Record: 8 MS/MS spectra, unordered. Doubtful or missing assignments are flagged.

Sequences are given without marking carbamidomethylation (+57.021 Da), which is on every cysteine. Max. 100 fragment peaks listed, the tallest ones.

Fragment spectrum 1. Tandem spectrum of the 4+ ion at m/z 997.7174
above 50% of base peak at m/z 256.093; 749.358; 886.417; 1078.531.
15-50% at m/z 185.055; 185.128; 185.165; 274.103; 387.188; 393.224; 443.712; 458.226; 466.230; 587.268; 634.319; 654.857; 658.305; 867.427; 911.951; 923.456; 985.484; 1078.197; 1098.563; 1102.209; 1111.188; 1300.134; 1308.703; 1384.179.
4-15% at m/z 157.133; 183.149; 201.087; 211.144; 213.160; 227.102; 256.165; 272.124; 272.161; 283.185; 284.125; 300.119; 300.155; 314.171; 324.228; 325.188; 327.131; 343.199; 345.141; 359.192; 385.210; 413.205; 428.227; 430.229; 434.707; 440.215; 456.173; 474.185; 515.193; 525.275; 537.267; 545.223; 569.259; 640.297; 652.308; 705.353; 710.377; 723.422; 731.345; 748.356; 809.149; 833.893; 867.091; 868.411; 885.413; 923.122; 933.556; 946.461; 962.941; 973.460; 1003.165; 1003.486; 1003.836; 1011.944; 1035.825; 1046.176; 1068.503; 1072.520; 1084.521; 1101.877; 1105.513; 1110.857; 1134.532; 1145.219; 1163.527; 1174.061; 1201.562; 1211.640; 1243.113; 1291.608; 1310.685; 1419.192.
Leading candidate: DSALAEAPEGLS[Phospho]PAPPAR[Label:13C(6)15N(4)]SEEPCEQPLLVHPSGDHAR[Label:13C(6)15N(4)] - high
Peaks accounted for: 183.149 = int PL-CO, 185.055 = b2-H2O, 185.128 = y1, 185.165 = int LV-CO, 201.087 = int AE, 211.144 = int PL, 213.160 = int LV, 227.102 = int PE, 256.093 = b3-H2O, 256.165 = y2, 272.124 = int AEA, 272.161 = int SAL, 274.103 = b3, 284.125 = int PEG, 300.155 = int EGL, 314.171 = int LAE, 324.228 = int PLL, 325.188 = int AR[Label:13C(6)15N(4)]S, 343.199 = int SALA, 359.192 = a4, 385.210 = int ALAE, 387.188 = b4, 393.224 = y3, 430.229 = a5, 434.707 = y8-H2O++, 440.215 = b5-H2O, 443.712 = y8++, 458.226 = b5, 515.193 = int PCEQ, 569.259 = b6-H2O, 587.268 = b6, 640.297 = b7-H2O, 652.308 = y6, 654.857 = y12++, 658.305 = b7, 710.377 = y13-NH3++, 731.345 = y7-H2O, 749.358 = y7, 867.091 = y23+++, 867.427 = y23+++ 13C, 868.411 = y8-H2O, 886.417 = y8, 911.951 = y16++, 923.122 = y25+++, 923.456 = y25+++ 13C, 985.484 = y9, 1098.563 = y10, 1110.857 = y30+++, 1111.188 = y30+++ 13C, 1134.532 = y31+++, 1291.608 = y36+++, 1300.134 = y23++, 1308.703 = y12, 1384.179 = y25++

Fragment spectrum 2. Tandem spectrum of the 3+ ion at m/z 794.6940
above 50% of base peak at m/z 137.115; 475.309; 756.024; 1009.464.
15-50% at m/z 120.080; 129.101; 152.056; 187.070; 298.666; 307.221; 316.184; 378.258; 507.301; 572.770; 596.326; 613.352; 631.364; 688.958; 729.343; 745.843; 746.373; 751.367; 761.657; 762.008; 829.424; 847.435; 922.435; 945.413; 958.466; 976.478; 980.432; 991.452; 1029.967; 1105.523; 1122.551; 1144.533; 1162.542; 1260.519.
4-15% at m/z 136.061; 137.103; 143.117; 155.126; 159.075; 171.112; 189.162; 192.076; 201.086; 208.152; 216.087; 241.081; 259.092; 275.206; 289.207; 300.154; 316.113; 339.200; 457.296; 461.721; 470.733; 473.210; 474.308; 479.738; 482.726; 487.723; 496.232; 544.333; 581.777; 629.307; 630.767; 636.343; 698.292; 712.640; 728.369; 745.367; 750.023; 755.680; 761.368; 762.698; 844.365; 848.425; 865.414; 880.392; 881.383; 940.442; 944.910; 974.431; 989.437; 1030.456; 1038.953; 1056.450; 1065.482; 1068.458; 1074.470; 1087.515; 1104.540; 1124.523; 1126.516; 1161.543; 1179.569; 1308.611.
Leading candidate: K[Label:13C(6)15N(2)]AVAEEDNGSIGEETDSS[Phospho]PGR[Label:13C(6)15N(4)]K[Label:13C(6)15N(2)] - high
Peaks accounted for: 137.115 = y1-H2O, 143.117 = int AV-CO, 155.126 = y1, 159.075 = int GE-CO, 171.112 = int AV, 187.070 = int GE, 201.086 = int AE, 208.152 = b2, 241.081 = int EE-H2O, 259.092 = int EE, 289.207 = b3-H2O, 300.154 = int VAE, 307.221 = b3, 316.113 = int GEE, 316.184 = y6-H3PO4++, 378.258 = b4, 457.296 = y4-H2O, 461.721 = b9++, 473.210 = y8++, 475.309 = y4, 496.232 = b10-H2O++, 507.301 = b5, 544.333 = y5-H3PO4, 581.777 = b12-NH3++, 630.767 = y11++, 631.364 = y6-H3PO4, 636.343 = b6, 729.343 = y6, 751.367 = b7, 844.365 = y7, 865.414 = b8, 922.435 = b9, 945.413 = y8, 976.478 = y9-H3PO4, 989.437 = y19-H3PO4++, 991.452 = b10-H2O, 1009.464 = b10, 1056.450 = y9-H2O, 1065.482 = b21-H3PO4++, 1104.540 = b11-H2O, 1105.523 = b11-NH3, 1122.551 = b11, 1162.542 = b12-NH3, 1179.569 = b12, 1260.519 = y11, 1308.611 = b13

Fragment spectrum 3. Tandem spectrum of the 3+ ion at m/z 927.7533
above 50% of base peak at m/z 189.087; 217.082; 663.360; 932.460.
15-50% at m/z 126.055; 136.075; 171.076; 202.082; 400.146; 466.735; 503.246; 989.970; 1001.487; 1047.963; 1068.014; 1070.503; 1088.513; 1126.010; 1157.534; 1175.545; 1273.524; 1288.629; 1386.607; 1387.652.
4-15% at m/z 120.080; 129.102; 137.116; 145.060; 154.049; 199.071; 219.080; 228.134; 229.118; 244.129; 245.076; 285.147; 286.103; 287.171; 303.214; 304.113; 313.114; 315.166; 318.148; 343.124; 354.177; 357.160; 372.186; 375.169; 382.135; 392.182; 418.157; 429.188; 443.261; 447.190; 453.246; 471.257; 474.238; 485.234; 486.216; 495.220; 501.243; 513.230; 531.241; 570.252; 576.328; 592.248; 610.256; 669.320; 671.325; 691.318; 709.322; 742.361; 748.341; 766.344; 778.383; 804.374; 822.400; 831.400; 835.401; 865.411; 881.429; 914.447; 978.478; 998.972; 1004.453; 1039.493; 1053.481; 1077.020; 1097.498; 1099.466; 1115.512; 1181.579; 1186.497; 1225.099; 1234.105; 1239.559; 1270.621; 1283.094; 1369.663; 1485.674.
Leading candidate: SESGGLGVSMVEYVLSSS[Phospho]PGDSCLRK - high
Peaks accounted for: 129.102 = y1-H2O, 136.075 = immonium Y, 145.060 = int SG, 189.087 = a2, 199.071 = b2-H2O, 202.082 = int SGG, 217.082 = b2, 219.080 = int SM, 228.134 = int GGL, 229.118 = int VE, 244.129 = int GVS, 286.103 = b3-H2O, 303.214 = y2, 304.113 = b3, 315.166 = int SGGL, 318.148 = int VSM, 343.124 = b4-H2O, 375.169 = int GVSM, 392.182 = int VEY, 400.146 = b5-H2O, 418.157 = b5, 447.190 = int SMVE, 466.735 = y8++, 501.243 = y9-H3PO4++, 503.246 = a6, 513.230 = b6-H2O, 531.241 = b6, 570.252 = b7-H2O, 576.328 = y4, 663.360 = y5, 669.320 = b8-H2O, 778.383 = y6, 835.401 = y7, 914.447 = y8-H2O, 932.460 = y8, 998.972 = y18-H3PO4++, 1001.487 = y9-H3PO4, 1047.963 = y18++, 1077.020 = y20-H3PO4++, 1088.513 = y10-H3PO4, 1097.498 = y19++, 1099.466 = y9, 1115.512 = b12-H2O, 1126.010 = y20++, 1175.545 = y11-H3PO4, 1186.497 = y10, 1234.105 = y24-H3PO4++, 1273.524 = y11, 1283.094 = y24++, 1288.629 = y12-H3PO4, 1386.607 = y12, 1485.674 = y13

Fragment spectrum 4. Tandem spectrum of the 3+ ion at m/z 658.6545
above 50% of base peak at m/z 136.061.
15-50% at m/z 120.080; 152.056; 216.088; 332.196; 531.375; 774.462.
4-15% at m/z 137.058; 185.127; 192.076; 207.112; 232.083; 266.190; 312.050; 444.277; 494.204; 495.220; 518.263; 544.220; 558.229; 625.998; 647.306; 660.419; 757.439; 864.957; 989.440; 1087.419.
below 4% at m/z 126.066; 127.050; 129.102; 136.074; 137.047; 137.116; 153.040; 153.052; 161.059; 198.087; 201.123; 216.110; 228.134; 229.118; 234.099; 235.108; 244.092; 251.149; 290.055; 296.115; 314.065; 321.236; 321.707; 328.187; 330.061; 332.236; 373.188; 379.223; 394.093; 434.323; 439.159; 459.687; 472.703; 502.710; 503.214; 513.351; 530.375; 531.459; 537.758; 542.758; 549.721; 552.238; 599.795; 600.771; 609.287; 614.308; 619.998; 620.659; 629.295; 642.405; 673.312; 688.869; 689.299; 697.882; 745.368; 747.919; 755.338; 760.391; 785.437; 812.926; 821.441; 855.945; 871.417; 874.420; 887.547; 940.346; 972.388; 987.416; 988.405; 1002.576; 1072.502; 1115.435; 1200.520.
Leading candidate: FSFR[Label:13C(6)15N(4)]S[Phospho]QEDLNEPIK[Label:13C(6)15N(2)]R[Label:13C(6)15N(4)] - high
Peaks accounted for: 120.080 = immonium F, 185.127 = y1, 207.112 = a2, 235.108 = b2, 266.190 = y4++, 321.236 = y2, 321.707 = y5-H2O++, 373.188 = b6-H3PO4++, 379.223 = y6-NH3++, 434.323 = y3, 444.277 = y7++, 495.220 = b8-H3PO4++, 531.375 = y4, 625.998 = precursor-H3PO4+++, 642.405 = y5-H2O, 660.419 = y5, 673.312 = b11-H3PO4++, 745.368 = b6-H3PO4, 757.439 = y6-NH3, 774.462 = y6, 821.441 = y13-H3PO4++, 864.957 = y14-H3PO4++, 874.420 = b7-H3PO4, 887.547 = y7, 972.388 = b7, 989.440 = b8-H3PO4, 1002.576 = y8, 1087.419 = b8

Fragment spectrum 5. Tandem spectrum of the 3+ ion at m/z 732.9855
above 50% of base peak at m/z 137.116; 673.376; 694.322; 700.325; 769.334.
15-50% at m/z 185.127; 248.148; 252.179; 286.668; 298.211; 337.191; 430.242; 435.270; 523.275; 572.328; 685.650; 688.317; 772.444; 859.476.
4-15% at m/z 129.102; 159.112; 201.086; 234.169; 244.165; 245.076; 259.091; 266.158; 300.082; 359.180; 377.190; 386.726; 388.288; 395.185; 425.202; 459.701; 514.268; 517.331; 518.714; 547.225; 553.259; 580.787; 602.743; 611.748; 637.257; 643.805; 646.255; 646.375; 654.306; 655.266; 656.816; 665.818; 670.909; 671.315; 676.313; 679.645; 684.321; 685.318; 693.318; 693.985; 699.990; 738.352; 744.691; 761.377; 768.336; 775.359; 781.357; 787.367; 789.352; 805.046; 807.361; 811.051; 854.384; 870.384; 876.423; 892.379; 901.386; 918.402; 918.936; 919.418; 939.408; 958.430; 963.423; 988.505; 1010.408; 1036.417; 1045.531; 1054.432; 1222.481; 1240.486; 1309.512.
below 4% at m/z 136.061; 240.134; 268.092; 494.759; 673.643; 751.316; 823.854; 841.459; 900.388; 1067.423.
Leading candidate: R[Label:13C(6)15N(4)]EEQTDTS[Phospho]DGESVTHHIR[Label:13C(6)15N(4)] - fairly high
Peaks accounted for: 185.127 = y1, 259.091 = int EE, 286.668 = y4++, 298.211 = y2, 337.191 = y5++, 386.726 = y6++, 425.202 = b3, 430.242 = y7++, 435.270 = y3, 494.759 = y8++, 514.268 = y9-H2O++, 523.275 = y9++, 553.259 = b4, 572.328 = y4, 580.787 = y10++, 654.306 = b5, 665.818 = y12-H3PO4++, 673.376 = y5, 700.325 = precursor-H3PO4+++, 751.316 = b6-H2O, 769.334 = b6, 772.444 = y6, 841.459 = y7-H2O, 859.476 = y7, 870.384 = b7, 901.386 = b16-H3PO4++, 939.408 = b8-H3PO4, 1045.531 = y9, 1054.432 = b9-H3PO4, 1240.486 = b11-H3PO4

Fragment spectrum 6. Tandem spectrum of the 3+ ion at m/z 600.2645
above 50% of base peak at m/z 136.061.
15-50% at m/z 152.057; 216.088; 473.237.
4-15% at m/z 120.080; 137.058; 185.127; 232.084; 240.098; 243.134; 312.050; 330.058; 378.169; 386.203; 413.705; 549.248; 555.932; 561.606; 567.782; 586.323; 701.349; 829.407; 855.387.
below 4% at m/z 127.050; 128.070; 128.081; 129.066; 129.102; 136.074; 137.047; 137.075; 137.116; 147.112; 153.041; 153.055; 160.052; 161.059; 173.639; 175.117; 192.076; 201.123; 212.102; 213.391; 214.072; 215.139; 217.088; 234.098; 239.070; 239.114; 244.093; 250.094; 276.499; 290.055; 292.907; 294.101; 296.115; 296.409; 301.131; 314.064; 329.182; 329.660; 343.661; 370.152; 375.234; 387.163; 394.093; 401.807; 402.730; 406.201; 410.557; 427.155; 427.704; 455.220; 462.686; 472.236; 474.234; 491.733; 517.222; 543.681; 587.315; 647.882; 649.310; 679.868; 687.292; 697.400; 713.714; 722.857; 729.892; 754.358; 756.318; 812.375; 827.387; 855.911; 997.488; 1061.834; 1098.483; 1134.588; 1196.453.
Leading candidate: QQFYHS[Phospho]VQDLSGGSR[Label:13C(6)15N(4)] - high
Peaks accounted for: 120.080 = immonium F, 128.070 = y2-NH3++, 136.074 = immonium Y, 185.127 = y1, 239.114 = b2-H2O, 240.098 = b2-NH3, 329.182 = y3, 343.661 = b5-H2O++, 386.203 = y4, 387.163 = b3-NH3, 406.201 = y8-H2O++, 427.155 = b6-H2O++, 455.220 = y5-H2O, 473.237 = y5, 474.234 = y5 13C, 549.248 = b4-H2O, 567.782 = y11-H3PO4++, 586.323 = y6, 649.310 = y12-H3PO4++, 687.292 = b5-NH3, 701.349 = y7, 722.857 = y13-H3PO4++, 812.375 = y8-NH3, 829.407 = y8, 997.488 = y10-H3PO4, 1196.453 = b9-NH3

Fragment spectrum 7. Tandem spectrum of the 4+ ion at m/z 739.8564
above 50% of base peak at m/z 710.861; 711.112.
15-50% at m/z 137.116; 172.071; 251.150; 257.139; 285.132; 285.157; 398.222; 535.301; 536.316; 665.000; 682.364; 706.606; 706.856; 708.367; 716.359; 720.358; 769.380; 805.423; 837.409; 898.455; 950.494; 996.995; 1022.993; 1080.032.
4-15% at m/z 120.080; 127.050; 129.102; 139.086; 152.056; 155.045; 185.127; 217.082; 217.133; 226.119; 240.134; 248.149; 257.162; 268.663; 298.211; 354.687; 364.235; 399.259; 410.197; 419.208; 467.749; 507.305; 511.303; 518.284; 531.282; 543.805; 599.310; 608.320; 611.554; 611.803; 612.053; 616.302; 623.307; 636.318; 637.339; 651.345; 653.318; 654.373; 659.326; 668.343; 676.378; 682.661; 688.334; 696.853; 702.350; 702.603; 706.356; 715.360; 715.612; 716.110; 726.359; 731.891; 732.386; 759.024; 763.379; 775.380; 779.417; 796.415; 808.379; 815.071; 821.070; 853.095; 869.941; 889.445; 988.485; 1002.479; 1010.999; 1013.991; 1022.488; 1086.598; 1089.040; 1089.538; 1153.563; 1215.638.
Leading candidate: GNLLHFPSS[Phospho]QGEEEK[Label:13C(6)15N(2)]EK[Label:13C(6)15N(2)]LEGDHTIR[Label:13C(6)15N(4)] - medium; alternatively GNLLHFPS[Phospho]SQGEEEK[Label:13C(6)15N(2)]EK[Label:13C(6)15N(2)]LEGDHTIR[Label:13C(6)15N(4)] - very low
Too few site-determining ions to place the modification firmly.
Peaks accounted for (top candidate): 120.080 = immonium F, 155.045 = b2-NH3, 172.071 = b2, 185.127 = y1, 251.150 = int LH, 257.139 = int HF-CO, 257.162 = a3, 268.663 = y4++, 285.132 = int HF, 285.157 = b3, 298.211 = y2, 354.687 = y6++, 364.235 = int LLH, 398.222 = int LHF, 399.259 = y3, 410.197 = y7-H2O++, 419.208 = y7++, 507.305 = a5, 511.303 = int LLHF, 535.301 = b5, 536.316 = y4, 543.805 = y9++, 599.310 = y15+++, 608.320 = y10++, 651.345 = y5, 654.373 = a6, 676.378 = y11++, 682.364 = b6, 708.367 = y6, 715.360 = precursor-H3PO4++++, 715.612 = precursor-H3PO4++++ 13C, 731.891 = y12-H2O++, 732.386 = y12-NH3++, 759.024 = y19+++, 779.417 = b7, 796.415 = y13-H2O++, 805.423 = y13++, 837.409 = y7, 869.941 = y14++, 889.445 = y15-H2O++, 898.455 = y15++, 950.494 = y8, 996.995 = y17-H3PO4++, 1086.598 = y9, 1089.040 = y19-H3PO4++, 1089.538 = y19-H3PO4++ 13C, 1215.638 = y10

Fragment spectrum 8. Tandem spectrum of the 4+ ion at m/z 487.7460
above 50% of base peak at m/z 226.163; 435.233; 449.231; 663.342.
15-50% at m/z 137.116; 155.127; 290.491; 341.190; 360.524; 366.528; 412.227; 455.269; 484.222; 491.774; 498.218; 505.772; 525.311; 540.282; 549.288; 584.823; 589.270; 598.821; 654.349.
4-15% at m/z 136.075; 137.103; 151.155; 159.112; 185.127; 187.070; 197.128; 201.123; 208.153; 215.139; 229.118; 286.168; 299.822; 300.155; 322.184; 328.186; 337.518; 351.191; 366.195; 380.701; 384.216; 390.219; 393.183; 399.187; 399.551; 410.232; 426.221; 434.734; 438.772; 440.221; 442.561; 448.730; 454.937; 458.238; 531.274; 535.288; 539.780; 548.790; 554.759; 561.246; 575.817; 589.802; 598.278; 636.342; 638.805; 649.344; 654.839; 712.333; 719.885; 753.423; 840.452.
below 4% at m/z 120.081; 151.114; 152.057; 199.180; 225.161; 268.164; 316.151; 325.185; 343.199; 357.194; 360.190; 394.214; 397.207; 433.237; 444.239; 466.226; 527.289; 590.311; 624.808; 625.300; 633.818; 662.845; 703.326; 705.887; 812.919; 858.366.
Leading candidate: R[Label:13C(6)15N(4)]TES[Phospho]R[Label:13C(6)15N(4)]QHLSVELADAK[Label:13C(6)15N(2)] - high
Peaks accounted for: 137.116 = y1-H2O, 155.127 = y1, 185.127 = int LA, 187.070 = int AD, 201.123 = int LS, 208.153 = y2-H2O, 226.163 = y2, 229.118 = int VE, 268.164 = b2, 300.155 = int LAD, 316.151 = int SVE, 341.190 = y3, 380.701 = b6-H3PO4++, 394.214 = y4-H2O, 397.207 = b3, 399.187 = b9+++, 412.227 = y4, 449.231 = b7-H3PO4++, 466.226 = b4-H3PO4, 498.218 = b7++, 505.772 = b8-H3PO4++, 525.311 = y5, 549.288 = b9-H3PO4++, 554.759 = b8++, 589.270 = b9-H2O++, 598.278 = b9++, 598.821 = b10-H3PO4++, 636.342 = y6-H2O, 638.805 = b10-H2O++, 654.349 = y6, 663.342 = b11-H3PO4++, 703.326 = b11-H2O++, 712.333 = b11++, 719.885 = b12-H3PO4++, 753.423 = y7, 812.919 = b14-H3PO4++, 840.452 = y8, 858.366 = b6

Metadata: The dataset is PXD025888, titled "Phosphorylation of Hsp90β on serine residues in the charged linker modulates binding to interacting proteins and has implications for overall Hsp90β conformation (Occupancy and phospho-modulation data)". Material from Homo sapiens was analysed. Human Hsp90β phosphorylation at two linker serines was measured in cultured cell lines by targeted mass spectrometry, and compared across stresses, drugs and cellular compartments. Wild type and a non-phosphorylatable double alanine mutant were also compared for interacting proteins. Spectra from Orbitrap Fusion.